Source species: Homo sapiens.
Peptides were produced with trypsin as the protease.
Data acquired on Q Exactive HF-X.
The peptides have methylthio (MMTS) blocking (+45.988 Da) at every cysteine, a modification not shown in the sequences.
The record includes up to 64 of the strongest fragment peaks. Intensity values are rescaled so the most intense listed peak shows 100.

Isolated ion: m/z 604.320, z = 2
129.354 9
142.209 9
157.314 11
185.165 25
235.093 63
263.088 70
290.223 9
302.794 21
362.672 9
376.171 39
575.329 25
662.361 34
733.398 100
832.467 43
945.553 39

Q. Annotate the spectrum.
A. 575.329 y5; 662.361 y6 +S; 733.398 y7 +A; 832.467 y8 +V; 945.553 y9 +L; 263.088 b2 +CI; 376.171 b3 +L; 235.093 a2

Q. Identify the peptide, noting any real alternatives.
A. {"CILVASPGFVR": 0.99}

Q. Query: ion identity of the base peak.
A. You are looking at y7 at m/z 733.398, which corresponds to the last 7 residues (ASPGFVR), charge 1+.